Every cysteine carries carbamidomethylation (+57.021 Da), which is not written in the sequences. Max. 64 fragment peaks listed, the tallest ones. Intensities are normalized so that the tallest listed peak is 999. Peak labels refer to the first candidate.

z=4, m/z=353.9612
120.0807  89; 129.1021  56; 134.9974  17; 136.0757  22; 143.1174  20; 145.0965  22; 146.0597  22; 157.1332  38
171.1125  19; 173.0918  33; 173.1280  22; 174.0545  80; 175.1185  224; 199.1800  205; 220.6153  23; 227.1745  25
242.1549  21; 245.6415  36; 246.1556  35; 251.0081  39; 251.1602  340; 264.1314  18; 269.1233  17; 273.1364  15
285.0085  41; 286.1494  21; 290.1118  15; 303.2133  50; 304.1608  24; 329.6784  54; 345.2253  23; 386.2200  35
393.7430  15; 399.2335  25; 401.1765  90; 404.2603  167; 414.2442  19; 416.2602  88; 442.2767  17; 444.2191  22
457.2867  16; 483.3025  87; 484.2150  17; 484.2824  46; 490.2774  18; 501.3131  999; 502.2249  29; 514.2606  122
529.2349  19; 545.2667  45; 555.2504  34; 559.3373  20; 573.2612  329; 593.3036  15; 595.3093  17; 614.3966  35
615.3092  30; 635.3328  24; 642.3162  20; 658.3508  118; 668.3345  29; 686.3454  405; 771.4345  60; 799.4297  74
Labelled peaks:
175.12 → y1
303.21 → y2
404.26 → y3
501.31 → y4
251.16 → y4(2+)
614.40 → y5
393.74 → y7(2+)
227.17 → b2
799.43 → b7
483.30 → y4-H2O
484.28 → y4-NH3
242.15 → y4-H2O(2+)
199.18 → a2
771.43 → a7
145.10 → int. TA-CO
173.09 → int. TA
286.15 → int. ER
399.23 → int. IER
401.18 → int. ERN[Deamidated]
444.22 → int. RN[Deamidated]TA
502.22 → int. ERN[Deamidated]T
514.26 → int. IERN[Deamidated]
Possible peptides:
1) LIERN[Deamidated]TAIPTKR - probable
Elemental formula: C61H109N19O19 | Calculated monoisotopic mass: 1411.8147 Da | Precursor mass error: +0.7 ppm | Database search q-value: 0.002 | Precursor neutral mass: 1411.816 Da | Stretches of unproven order: E3-N5, T6-A7

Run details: Experimental condition: organism: Homo sapiens; material: ancient dental calculus; protein fraction: insoluble (GuHCl). Peptides were produced with trypsin as the protease.